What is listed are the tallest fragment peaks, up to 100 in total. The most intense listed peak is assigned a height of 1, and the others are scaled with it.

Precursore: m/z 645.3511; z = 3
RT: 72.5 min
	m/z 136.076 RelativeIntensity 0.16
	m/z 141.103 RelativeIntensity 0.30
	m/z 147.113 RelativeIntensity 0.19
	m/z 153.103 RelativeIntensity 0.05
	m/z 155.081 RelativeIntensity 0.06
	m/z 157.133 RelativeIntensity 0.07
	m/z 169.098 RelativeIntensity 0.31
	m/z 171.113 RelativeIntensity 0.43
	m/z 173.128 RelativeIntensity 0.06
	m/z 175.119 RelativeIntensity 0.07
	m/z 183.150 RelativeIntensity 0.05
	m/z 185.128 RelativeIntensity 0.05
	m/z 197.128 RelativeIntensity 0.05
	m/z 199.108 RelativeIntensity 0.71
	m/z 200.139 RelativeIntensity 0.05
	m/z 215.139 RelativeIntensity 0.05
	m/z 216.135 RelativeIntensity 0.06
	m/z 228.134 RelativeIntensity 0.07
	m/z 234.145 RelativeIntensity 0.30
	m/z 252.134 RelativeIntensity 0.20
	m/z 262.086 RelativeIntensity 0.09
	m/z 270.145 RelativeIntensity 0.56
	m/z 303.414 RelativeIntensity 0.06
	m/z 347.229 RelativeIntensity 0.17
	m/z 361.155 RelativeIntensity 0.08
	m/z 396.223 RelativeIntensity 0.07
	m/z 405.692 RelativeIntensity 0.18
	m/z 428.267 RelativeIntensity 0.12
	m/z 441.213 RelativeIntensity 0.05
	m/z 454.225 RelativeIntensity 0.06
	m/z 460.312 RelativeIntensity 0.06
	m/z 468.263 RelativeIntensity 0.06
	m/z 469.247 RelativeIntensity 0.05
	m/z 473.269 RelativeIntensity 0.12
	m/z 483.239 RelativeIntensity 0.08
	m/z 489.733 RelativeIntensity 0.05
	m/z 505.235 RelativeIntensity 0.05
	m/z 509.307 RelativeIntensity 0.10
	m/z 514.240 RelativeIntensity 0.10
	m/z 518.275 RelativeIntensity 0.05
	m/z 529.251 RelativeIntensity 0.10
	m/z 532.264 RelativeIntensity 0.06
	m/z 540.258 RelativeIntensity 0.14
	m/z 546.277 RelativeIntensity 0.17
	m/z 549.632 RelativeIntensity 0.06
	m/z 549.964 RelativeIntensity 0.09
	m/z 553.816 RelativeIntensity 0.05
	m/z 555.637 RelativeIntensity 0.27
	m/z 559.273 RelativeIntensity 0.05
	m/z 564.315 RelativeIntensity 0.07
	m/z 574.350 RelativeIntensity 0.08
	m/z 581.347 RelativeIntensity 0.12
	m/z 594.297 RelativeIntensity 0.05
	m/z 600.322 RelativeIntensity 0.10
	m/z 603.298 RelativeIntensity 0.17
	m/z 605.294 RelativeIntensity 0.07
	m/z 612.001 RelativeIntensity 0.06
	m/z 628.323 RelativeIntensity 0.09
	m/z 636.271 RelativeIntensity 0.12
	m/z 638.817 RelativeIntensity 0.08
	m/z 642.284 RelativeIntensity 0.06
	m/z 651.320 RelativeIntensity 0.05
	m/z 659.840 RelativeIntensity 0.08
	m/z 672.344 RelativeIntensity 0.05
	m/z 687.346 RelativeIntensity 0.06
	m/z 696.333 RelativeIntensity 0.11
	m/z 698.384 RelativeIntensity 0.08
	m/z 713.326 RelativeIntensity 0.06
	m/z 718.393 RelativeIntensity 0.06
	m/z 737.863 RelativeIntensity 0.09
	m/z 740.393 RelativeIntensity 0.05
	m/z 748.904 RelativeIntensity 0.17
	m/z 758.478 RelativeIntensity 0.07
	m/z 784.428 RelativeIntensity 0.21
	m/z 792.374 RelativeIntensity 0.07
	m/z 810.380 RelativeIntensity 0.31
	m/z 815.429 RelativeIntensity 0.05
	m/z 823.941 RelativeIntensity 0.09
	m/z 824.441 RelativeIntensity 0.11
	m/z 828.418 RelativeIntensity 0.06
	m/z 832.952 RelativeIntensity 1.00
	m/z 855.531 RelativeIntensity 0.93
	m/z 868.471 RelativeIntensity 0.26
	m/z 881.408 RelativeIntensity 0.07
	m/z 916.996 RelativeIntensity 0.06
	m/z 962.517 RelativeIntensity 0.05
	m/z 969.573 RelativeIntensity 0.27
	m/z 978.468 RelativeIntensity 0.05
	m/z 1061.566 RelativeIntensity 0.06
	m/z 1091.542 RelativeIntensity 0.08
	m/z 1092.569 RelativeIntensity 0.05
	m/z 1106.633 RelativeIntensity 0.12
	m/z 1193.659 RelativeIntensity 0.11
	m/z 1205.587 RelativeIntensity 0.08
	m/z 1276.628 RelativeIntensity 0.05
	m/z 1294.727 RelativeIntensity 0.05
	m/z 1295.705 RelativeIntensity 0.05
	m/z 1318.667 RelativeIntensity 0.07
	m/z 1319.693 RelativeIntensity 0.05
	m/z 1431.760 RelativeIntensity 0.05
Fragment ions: y(1) (147.113); y(2) (234.145); y(3) (347.229); y(4) (460.312); y(5) (574.350); y(7) (758.478); y(8) (855.531); y(8)^2 (428.267); y(9) (969.573); y(10) (1106.633); y(10)^2 (553.816); y(11) (1193.659); y(13)^2 (698.384); y(14)^2 (748.904); y(15)^2 (784.428); y(16)^2 (832.952); y(16)^3 (555.637); y(17)^2 (868.471); y(18)^2 (916.996); b(2) (199.108); b(3) (270.145); b(9) (828.418); b(10)^2 (483.239); b(11)^2 (540.258); b(15)^2 (737.863); y(2)-H2O (216.135); y(14)-NH3^2 (740.393); y(16)-H2O^2 (823.941); y(16)-NH3^2 (824.441); b(3)-H2O (252.134); a(2) (171.113); int PA-CO (141.103); int LA-CO (157.133); int PA (169.098); int LA (185.128); int NI-CO (200.139); int NI (228.134); int NPLA (396.223); int PLANI (509.307); int PATTTS (559.273)
Candidate: TPAPATTTSHNPLANILSK (confidence 0.99)
Precursor error: +2.4 ppm
Intensity explained: 63%
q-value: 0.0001
Source protein: Regulation of nuclear pre-mRNA domain-containing protein 2 (RPRD2, Q5VT52)
Species: Homo sapiens
Measured neutral mass: 1933.031 Da
Order taken from the database: L13-A14

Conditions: Source organism: Homo sapiens. Experimental condition: material: cells; extract: anti-Flag immunoprecipitation. Digested with trypsin. Measured on Q Exactive HF (HCD).